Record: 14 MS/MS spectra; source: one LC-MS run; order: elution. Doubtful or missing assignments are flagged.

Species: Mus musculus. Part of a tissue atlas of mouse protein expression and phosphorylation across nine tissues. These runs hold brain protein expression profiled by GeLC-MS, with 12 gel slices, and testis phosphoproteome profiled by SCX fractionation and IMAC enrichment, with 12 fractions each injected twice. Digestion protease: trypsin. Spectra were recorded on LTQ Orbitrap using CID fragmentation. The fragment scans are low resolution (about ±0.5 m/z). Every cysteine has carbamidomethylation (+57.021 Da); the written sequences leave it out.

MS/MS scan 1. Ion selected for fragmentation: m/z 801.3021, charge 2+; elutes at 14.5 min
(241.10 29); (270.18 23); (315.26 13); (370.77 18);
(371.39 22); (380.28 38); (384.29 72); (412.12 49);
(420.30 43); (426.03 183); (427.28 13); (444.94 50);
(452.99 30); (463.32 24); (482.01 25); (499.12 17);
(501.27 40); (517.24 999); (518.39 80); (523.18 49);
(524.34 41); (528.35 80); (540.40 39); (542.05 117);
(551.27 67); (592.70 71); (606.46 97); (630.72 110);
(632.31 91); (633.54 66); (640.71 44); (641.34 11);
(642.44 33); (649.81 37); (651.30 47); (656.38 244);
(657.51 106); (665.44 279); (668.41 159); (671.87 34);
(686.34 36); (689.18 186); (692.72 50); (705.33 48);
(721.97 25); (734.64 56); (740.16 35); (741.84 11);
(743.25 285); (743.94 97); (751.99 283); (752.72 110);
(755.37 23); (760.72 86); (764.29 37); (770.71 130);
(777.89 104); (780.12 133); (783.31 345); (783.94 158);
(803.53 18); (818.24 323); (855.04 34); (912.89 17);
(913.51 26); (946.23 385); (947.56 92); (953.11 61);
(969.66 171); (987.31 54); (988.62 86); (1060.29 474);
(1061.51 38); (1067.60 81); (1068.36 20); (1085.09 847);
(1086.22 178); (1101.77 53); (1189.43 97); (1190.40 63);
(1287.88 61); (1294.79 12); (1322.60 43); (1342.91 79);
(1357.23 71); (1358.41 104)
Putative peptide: SSS[Phospho]AENQEGDPGTDK (60%); alternatively SS[Phospho]SAENQEGDPGTDK (20%); alternatively S[Phospho]SSAENQEGDPGTDK (15%)
Observed mass: 1600.590 Da
Ions assigned (top candidate): {"315.26": "b4-98", "499.12": "y5-18", "517.24": "y5", "518.39": "y5+i", "542.05": "b5", "630.72": "y12^2", "632.31": "y6", "665.44": "y13-98^2", "686.34": "b7-98", "689.18": "y7", "752.72": "prec-98^2", "783.94": "b7", "818.24": "y8", "946.23": "y9", "953.11": "b9-17", "987.31": "b10-98", "1060.29": "y10", "1085.09": "b10", "1086.22": "b10+i", "1189.43": "y11", "1190.40": "y11+i", "1357.23": "b14-98"}

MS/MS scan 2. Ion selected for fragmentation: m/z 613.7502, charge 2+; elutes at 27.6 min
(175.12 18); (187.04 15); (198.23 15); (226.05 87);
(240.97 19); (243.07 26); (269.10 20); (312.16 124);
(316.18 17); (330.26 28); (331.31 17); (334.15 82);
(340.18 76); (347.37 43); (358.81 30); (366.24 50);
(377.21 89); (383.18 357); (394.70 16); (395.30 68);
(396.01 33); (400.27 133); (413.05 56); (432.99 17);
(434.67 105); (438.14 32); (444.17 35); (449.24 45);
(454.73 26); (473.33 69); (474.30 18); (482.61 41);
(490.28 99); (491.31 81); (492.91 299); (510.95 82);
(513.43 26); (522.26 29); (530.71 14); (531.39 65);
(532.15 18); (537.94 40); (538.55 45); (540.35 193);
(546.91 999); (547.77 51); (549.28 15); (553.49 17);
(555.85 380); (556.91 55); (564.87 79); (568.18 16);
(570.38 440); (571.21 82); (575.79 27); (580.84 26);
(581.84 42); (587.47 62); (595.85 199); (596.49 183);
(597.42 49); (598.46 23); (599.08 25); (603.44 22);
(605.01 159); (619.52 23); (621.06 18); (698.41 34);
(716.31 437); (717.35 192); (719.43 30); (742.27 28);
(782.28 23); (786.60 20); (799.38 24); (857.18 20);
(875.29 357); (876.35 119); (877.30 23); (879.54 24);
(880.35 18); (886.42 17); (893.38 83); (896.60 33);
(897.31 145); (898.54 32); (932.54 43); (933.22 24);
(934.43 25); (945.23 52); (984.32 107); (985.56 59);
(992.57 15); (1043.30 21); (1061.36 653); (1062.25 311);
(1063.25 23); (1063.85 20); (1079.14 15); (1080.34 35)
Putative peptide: ELST[Phospho]PERGEE (99%)
Chemical formula: C46H76N13O24P
Monoisotopic mass: 1225.4864 Da
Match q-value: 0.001
Observed mass: 1225.486 Da
Ions assigned: {"243.07": "b2", "312.16": "b3-18", "330.26": "b3", "334.15": "y3", "400.27": "y7-98^2", "413.05": "b4-98", "490.28": "y4", "492.91": "y8^2", "540.35": "b9^2 or y9-18^2", "605.01": "prec-18^2", "716.31": "y6", "717.35": "y6+i", "799.38": "y7-98", "875.29": "b7-18", "886.42": "y8-98", "893.38": "b7", "897.31": "y7", "984.32": "y8", "1061.36": "b9-18", "1062.25": "b9-18+i"}

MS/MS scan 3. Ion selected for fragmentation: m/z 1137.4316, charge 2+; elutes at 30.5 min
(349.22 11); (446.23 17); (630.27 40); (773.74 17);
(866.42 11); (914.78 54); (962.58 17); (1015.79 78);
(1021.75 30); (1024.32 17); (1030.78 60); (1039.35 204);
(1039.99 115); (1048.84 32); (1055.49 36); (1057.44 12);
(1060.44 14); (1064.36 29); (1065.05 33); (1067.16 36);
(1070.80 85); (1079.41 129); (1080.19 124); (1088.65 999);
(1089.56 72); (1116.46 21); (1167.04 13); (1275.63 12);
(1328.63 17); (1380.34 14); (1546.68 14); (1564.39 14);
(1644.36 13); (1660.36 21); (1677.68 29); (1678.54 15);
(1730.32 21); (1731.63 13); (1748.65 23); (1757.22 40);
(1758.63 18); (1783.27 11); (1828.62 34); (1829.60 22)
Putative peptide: [Gln->pyro-Glu]-QRGS[Phospho]ETGSETHES[Phospho]DLAPSDK (20%); alternatively [Gln->pyro-Glu]-QRGS[Phospho]ETGS[Phospho]ETHESDLAPSDK (15%); alternatively [Gln->pyro-Glu]-QRGSETGS[Phospho]ETHES[Phospho]DLAPSDK (15%); alternatively [Gln->pyro-Glu]-QRGS[Phospho]ET[Phospho]GSETHESDLAPSDK (10%)
Observed mass: 2272.849 Da
Ions assigned (top candidate): {"446.23": "y4", "630.27": "y6", "1015.79": "b19-98^2", "1064.36": "b19^2", "1079.41": "b10-17", "1088.65": "prec-98^2", "1546.68": "b14-98", "1828.62": "b16", "1829.60": "b16+i"}

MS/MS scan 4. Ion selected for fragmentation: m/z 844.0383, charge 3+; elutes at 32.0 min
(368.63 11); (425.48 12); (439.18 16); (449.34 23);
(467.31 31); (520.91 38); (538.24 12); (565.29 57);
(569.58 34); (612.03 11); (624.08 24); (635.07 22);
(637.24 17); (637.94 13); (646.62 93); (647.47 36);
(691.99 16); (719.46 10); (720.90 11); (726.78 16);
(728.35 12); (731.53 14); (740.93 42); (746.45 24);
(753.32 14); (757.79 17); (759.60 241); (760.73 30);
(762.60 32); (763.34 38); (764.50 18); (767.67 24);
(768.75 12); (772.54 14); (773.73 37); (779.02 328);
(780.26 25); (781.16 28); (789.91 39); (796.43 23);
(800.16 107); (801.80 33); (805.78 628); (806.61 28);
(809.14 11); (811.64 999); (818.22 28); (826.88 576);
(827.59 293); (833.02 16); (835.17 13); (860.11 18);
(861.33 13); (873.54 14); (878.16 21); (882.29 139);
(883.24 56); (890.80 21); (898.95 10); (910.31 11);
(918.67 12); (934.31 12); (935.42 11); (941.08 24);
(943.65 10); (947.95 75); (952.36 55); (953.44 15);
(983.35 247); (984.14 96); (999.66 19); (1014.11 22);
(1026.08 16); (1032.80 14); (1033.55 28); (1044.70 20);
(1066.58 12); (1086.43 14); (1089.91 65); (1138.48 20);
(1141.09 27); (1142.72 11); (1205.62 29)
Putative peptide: SS[Phospho]PNVANQPPS[Phospho]PGGKGPYTSGTAAK (85%); alternatively S[Phospho]SPNVANQPPS[Phospho]PGGKGPYTSGTAAK (15%)
Chemical formula: C101H162N30O42P2
Monoisotopic mass: 2529.0938 Da
Observed mass: 2529.093 Da
Ions assigned (top candidate): {"467.31": "b5-98", "565.29": "b5", "569.58": "y12^2", "646.62": "y14^2", "740.93": "b15-98^2", "759.60": "y23^3", "789.91": "b15^2", "811.64": "prec-98^3", "826.88": "y17^2", "882.29": "y18-18^2 or y18-17^2", "947.95": "y19^2", "952.36": "y10", "953.44": "y10+i", "983.35": "y20^2"}

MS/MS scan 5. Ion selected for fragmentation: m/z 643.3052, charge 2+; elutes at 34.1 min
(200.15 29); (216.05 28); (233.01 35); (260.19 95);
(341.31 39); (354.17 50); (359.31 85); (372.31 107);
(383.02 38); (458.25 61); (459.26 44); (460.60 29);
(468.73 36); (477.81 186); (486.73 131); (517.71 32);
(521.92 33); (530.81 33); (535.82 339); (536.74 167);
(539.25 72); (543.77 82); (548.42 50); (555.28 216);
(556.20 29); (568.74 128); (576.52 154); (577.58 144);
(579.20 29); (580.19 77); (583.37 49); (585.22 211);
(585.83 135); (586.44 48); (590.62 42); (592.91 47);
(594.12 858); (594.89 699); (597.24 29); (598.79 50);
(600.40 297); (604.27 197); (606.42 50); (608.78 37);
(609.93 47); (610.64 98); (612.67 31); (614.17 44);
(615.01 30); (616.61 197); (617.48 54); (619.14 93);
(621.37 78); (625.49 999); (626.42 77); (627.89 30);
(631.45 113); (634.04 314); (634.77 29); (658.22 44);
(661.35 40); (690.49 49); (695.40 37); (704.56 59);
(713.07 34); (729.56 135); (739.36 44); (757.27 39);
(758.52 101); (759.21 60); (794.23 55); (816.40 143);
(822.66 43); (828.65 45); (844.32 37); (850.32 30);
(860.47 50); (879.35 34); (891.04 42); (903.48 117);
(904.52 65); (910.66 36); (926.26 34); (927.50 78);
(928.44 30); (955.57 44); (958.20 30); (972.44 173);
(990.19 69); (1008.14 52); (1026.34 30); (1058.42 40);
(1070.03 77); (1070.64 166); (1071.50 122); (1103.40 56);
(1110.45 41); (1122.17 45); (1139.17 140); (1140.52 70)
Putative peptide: TNS[Phospho]SSSSPVVLK (95%)
Chemical formula: C50H89N14O23P
Monoisotopic mass: 1284.5963 Da
Observed mass: 1284.596 Da
Ions assigned: {"216.05": "b2", "260.19": "y2", "359.31": "y3", "383.02": "b3", "458.25": "y4", "486.73": "y10-98^2", "535.82": "y10^2", "543.77": "y11-98^2", "555.28": "y5", "556.20": "y5+i", "594.12": "prec-98^2", "634.04": "prec-18^2", "713.07": "b7-18", "729.56": "y7", "816.40": "y8", "903.48": "y9", "904.52": "y9+i", "972.44": "y10-98", "1026.34": "b10", "1070.64": "y10", "1071.50": "y10+i"}

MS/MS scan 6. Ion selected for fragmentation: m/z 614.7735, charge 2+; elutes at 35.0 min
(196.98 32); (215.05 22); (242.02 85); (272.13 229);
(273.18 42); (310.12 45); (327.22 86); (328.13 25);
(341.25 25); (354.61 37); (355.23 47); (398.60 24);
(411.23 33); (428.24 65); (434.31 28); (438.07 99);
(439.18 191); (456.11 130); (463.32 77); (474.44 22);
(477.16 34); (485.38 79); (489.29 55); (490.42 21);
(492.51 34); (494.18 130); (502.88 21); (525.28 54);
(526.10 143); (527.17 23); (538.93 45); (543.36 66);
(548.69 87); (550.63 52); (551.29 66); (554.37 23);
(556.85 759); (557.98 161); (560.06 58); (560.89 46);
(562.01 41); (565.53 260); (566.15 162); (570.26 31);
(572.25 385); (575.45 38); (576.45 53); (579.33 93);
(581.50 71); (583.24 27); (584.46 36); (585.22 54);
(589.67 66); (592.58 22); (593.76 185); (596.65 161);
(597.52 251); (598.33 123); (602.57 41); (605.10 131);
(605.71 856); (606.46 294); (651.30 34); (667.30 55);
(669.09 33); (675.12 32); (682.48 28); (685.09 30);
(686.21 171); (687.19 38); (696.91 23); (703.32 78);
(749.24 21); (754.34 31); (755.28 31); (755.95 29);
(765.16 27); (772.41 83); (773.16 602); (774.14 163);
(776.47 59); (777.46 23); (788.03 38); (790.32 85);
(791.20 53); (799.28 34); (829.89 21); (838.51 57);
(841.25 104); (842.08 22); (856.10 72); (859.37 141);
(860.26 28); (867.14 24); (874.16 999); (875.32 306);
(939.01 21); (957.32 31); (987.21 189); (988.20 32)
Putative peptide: AGLLTSCSS[Phospho]PR (98%)
Chemical formula: C46H82N15O20PS
Monoisotopic mass: 1227.5319 Da
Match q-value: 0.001
Observed mass: 1227.532 Da
Ions assigned: {"242.02": "b3", "272.13": "y2", "327.22": "a4", "341.25": "y3-98", "355.23": "b4", "438.07": "b5-18 or y7^2", "439.18": "y3", "456.11": "b5", "494.18": "y8^2", "525.28": "b6-18", "526.10": "y4", "527.17": "y4+i", "543.36": "b6", "566.15": "prec-98^2", "579.33": "y10^2", "605.71": "prec-18^2", "686.21": "y5", "687.19": "y5+i", "703.32": "b7", "772.41": "b8-18", "773.16": "y6", "774.14": "y6+i", "790.32": "b8", "791.20": "b8+i", "859.37": "b9-98", "860.26": "b9-98+i", "874.16": "y7", "875.32": "y7+i", "957.32": "b9", "987.21": "y8", "988.20": "y8+i"}

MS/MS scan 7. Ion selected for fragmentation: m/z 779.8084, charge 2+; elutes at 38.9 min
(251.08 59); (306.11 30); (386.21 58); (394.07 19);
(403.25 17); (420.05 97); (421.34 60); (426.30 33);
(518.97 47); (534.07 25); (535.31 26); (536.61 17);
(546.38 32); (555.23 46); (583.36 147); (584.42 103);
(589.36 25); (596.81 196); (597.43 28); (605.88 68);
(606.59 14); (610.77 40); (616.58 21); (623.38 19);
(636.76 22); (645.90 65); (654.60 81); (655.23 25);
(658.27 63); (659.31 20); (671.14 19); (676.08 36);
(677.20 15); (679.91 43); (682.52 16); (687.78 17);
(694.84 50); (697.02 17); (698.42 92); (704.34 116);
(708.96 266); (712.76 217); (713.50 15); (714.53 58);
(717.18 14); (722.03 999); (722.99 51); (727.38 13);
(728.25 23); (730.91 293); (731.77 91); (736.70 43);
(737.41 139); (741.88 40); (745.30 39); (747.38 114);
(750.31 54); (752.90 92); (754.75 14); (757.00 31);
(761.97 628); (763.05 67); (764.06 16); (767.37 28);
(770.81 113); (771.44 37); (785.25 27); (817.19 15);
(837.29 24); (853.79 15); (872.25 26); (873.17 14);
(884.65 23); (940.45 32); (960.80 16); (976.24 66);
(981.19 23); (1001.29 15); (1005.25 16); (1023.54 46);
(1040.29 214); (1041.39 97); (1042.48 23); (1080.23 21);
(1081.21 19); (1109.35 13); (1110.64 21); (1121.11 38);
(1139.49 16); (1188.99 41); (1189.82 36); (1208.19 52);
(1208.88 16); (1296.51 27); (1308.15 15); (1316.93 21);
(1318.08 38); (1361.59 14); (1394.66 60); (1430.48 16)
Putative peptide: YSTS[Phospho]PASSDYSWK (95%)
Chemical formula: C66H92N15O27P
Monoisotopic mass: 1557.6025 Da
Observed mass: 1557.602 Da
Ions assigned: {"251.08": "b2", "420.05": "y3", "518.97": "b4", "583.36": "y4", "589.36": "b6-98", "654.60": "y11^2", "676.08": "b7-98", "677.20": "b7-98+i", "698.42": "y5 or y12^2", "730.91": "prec-98^2", "767.37": "y6-18", "770.81": "prec-18^2", "785.25": "y6", "872.25": "y7", "873.17": "y7+i", "976.24": "b9", "1040.29": "y9", "1109.35": "y10-98"}

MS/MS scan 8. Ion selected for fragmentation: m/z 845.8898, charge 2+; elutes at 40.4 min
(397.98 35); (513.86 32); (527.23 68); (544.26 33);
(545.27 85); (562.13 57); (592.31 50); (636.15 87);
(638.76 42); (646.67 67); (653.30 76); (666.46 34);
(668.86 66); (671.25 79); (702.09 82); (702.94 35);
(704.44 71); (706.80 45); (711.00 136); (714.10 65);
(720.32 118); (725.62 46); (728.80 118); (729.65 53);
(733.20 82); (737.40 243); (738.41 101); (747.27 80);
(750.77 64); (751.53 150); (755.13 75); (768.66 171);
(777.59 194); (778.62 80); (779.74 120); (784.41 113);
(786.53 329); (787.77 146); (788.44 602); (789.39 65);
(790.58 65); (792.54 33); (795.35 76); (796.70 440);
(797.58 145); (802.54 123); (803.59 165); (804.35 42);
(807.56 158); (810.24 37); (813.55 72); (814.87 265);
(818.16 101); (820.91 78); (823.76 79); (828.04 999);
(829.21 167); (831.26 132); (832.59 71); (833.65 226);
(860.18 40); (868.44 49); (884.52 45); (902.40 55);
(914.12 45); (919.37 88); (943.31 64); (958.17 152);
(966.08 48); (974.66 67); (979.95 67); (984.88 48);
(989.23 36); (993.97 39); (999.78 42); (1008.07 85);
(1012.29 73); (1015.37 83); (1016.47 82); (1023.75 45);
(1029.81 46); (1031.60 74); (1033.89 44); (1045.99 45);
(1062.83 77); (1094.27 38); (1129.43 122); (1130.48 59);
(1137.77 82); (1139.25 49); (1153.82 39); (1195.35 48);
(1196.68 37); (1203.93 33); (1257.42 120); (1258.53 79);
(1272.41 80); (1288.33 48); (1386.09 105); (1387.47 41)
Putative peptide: LKS[Phospho]STSFANIQENAT (30%); alternatively LKSS[Phospho]TSFANIQENAT (30%); alternatively LKSSTS[Phospho]FANIQENAT (20%); alternatively LKSST[Phospho]SFANIQENAT (15%)
Observed mass: 1689.765 Da
Ions assigned (top candidate): {"544.26": "y5-18", "562.13": "y5", "733.20": "b7-98", "737.40": "b14-98^2", "786.53": "b14^2", "796.70": "prec-98^2", "831.26": "b7", "902.40": "b8", "1031.60": "b10-98", "1129.43": "b10", "1130.48": "b10+i", "1195.35": "y11", "1257.42": "b11", "1258.53": "b11+i"}

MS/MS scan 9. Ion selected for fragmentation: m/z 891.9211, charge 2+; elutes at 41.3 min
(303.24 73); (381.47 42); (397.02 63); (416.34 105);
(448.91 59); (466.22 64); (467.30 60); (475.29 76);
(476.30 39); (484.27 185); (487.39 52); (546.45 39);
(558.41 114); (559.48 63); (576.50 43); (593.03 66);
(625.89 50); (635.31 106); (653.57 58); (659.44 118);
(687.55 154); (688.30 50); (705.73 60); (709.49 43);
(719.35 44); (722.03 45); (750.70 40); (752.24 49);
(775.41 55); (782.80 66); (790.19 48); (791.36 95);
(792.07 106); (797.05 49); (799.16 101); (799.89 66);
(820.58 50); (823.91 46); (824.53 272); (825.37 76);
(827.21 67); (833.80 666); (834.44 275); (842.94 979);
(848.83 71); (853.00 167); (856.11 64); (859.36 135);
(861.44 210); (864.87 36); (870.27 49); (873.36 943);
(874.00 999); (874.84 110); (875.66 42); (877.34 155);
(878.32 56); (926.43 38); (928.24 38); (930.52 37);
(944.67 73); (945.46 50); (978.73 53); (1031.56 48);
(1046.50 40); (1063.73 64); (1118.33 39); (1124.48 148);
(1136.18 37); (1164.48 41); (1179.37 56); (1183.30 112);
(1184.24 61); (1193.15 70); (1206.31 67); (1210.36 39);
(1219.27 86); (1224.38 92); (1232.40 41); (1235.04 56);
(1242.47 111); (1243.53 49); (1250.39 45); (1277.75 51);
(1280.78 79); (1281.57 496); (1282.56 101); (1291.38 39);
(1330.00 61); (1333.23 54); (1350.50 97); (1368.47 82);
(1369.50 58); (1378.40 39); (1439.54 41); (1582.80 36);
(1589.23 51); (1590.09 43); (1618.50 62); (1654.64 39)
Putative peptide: GQGTASPGS[Phospho]VSDLAQTVK (85%); alternatively GQGTASPGSVS[Phospho]DLAQTVK (10%)
Chemical formula: C70H120N21O31P
Monoisotopic mass: 1781.8197 Da
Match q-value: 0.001
Observed mass: 1781.828 Da
Ions assigned (top candidate): {"475.29": "y4", "484.27": "b6-18", "546.45": "y5", "659.44": "y6", "824.53": "b10-98", "825.37": "b10-98+i", "842.94": "prec-98^2", "861.44": "y8", "1124.48": "b12", "1281.57": "y12", "1282.56": "y12+i", "1350.50": "y13-18", "1368.47": "y13", "1369.50": "y13+i"}

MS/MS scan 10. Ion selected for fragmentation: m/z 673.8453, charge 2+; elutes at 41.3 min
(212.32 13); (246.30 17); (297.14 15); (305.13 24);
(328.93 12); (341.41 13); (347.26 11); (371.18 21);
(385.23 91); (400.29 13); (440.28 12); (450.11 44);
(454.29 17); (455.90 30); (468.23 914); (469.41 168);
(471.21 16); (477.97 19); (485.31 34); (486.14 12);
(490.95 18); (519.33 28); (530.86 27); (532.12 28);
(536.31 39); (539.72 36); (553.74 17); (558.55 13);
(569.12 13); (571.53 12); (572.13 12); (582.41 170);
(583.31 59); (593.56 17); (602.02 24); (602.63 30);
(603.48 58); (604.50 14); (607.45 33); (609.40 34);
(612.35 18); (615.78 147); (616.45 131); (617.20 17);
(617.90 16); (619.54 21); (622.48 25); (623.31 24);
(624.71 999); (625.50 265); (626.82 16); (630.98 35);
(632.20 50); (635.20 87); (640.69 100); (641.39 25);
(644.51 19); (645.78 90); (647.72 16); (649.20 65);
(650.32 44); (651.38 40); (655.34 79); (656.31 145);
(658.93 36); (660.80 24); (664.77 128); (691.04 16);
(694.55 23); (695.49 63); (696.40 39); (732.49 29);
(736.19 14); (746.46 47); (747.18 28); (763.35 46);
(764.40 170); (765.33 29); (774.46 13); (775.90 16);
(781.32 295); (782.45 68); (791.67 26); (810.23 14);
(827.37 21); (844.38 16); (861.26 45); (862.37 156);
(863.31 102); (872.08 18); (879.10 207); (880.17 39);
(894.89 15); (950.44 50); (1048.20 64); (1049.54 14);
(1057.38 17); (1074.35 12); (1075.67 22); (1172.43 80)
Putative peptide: LGQSVS[Phospho]LNPPVR (95%)
Chemical formula: C55H96N17O20P
Monoisotopic mass: 1345.6755 Da
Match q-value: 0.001
Observed mass: 1345.676 Da
Ions assigned: {"371.18": "y3", "468.23": "y4", "469.41": "y4+i", "485.31": "b5", "486.14": "b5+i", "582.41": "y5", "583.31": "y5+i", "624.71": "prec-98^2", "635.20": "b6-17", "664.77": "prec-18^2", "695.49": "y6", "747.18": "b7-18", "764.40": "y7-98", "781.32": "b8-98", "782.45": "b8-98+i", "861.26": "b8-18", "862.37": "y7", "879.10": "b8", "880.17": "b8+i", "950.44": "y9-98", "1172.43": "b11"}

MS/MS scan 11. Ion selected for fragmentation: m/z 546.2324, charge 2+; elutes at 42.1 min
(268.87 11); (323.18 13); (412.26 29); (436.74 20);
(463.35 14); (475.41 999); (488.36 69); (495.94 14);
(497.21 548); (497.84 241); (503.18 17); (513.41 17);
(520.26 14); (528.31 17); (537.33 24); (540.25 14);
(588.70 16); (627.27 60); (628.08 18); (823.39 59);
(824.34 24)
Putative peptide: TS[Phospho]PVSFMSR (95%)
Chemical formula: C43H71N12O17PS
Monoisotopic mass: 1090.4518 Da
Observed mass: 1090.450 Da
Ions assigned: {"412.26": "y7^2", "497.21": "prec-98^2", "537.33": "prec-18^2", "627.27": "y5", "628.08": "y5+i", "823.39": "y7", "824.34": "y7+i"}

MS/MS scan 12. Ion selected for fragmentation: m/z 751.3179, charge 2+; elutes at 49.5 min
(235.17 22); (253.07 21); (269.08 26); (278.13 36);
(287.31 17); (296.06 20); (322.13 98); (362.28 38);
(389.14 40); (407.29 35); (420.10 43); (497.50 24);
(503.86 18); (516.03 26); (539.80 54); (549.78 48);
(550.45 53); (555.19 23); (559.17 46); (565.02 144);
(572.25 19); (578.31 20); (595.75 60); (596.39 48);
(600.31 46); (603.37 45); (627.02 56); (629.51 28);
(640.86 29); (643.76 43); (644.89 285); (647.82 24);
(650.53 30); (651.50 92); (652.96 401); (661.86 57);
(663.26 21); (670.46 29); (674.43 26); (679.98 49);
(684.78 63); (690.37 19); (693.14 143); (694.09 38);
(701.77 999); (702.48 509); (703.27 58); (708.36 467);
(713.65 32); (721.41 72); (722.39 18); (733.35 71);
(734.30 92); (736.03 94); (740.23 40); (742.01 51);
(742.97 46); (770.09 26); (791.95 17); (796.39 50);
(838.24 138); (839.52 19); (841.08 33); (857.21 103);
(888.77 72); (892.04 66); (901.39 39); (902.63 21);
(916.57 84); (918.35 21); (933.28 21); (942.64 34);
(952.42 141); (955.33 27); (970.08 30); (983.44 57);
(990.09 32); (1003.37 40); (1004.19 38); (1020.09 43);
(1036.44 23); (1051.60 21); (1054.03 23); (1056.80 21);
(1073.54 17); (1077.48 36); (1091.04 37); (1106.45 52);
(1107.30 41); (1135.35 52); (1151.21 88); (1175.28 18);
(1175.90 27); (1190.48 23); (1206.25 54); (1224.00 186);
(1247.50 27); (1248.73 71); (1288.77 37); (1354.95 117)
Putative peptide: [Gln->pyro-Glu]-QADLSFSS[Phospho]PVEMK (50%); alternatively [Gln->pyro-Glu]-QADLSFS[Phospho]SPVEMK (50%)
Observed mass: 1500.621 Da
Ions assigned (top candidate): {"627.02": "b6-18", "644.89": "b6", "702.48": "prec-98^2", "770.09": "y6", "857.21": "y7", "1206.25": "b11-18", "1224.00": "b11"}

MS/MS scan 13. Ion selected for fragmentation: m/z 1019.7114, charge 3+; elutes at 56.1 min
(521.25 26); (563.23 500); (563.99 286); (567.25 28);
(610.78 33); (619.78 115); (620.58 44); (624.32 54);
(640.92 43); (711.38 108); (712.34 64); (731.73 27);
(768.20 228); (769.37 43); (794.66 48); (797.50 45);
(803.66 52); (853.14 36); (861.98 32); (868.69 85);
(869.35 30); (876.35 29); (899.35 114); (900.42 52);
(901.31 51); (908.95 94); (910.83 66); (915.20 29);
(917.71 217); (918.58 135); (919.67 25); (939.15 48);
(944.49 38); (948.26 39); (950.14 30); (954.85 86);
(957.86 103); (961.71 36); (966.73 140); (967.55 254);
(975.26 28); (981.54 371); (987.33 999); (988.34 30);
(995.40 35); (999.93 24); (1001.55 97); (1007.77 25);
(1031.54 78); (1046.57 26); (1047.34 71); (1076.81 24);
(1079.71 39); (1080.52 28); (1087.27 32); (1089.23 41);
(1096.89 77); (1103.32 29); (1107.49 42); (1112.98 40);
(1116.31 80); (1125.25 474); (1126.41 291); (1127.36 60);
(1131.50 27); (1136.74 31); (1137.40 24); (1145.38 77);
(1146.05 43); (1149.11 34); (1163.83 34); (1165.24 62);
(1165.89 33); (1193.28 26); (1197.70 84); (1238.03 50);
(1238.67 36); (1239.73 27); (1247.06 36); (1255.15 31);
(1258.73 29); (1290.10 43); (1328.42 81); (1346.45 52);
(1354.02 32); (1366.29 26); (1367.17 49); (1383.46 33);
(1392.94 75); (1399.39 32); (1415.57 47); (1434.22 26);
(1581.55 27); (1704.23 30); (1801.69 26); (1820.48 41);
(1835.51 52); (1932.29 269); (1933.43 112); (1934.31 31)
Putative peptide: GSEEYYS[Phospho]FHES[Phospho]DLDLPEMGSGSMSSR (70%)
Observed mass: 3056.112 Da
Ions assigned: {"563.23": "y11^2", "567.25": "y5", "619.78": "y12^2", "711.38": "y7", "712.34": "y7+i", "768.20": "y8", "769.37": "y8+i", "803.66": "b13-98^2", "899.35": "y9", "900.42": "y9+i", "917.71": "b15-98^2", "957.86": "b15-18^2", "966.73": "b15^2 or b16-98^2", "987.33": "prec-98^3", "1007.77": "y18^2", "1125.25": "y11", "1126.41": "y11+i", "1145.38": "b18^2", "1197.70": "y21-98^2", "1328.42": "y22^2", "1581.55": "y15"}

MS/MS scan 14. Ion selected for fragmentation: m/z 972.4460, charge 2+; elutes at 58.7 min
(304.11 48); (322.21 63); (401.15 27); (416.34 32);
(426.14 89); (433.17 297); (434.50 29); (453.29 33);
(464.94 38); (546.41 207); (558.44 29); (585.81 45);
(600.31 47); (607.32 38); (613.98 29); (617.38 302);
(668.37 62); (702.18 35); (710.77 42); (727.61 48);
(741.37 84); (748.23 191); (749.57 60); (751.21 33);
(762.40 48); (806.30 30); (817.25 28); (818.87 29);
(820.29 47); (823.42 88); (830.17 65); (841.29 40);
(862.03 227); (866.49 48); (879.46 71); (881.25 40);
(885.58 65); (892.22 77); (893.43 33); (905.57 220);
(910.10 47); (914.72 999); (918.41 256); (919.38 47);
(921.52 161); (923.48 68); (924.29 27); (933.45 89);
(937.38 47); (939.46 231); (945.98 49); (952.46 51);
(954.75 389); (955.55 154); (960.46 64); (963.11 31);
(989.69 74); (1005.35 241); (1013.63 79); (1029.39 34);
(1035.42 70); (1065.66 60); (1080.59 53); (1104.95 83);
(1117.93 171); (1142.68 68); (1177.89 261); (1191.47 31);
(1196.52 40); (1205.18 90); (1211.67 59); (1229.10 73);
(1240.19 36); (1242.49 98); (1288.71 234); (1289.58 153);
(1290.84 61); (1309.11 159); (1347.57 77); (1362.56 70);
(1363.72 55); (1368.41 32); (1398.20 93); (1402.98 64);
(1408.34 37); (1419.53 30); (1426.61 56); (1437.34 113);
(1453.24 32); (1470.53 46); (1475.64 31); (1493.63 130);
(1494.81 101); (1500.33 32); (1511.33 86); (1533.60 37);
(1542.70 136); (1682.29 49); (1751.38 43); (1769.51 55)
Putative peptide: SSLNSS[Phospho]PWSGLMALGNSR (65%); alternatively SSLNS[Phospho]SPWSGLMALGNSR (15%)
Observed mass: 1942.877 Da
Ions assigned (top candidate): {"433.17": "y4", "546.41": "y5", "558.44": "b6-98", "600.31": "y6-17", "617.38": "y6", "748.23": "y7", "841.29": "b8-98", "918.41": "y9", "919.38": "y9+i", "921.52": "b8-18", "939.46": "b8", "1005.35": "y10", "1191.47": "y11", "1196.52": "b11", "1288.71": "y12", "1289.58": "y12+i", "1470.53": "b15-98", "1493.63": "b14-18", "1494.81": "b14-18+i", "1542.70": "y14"}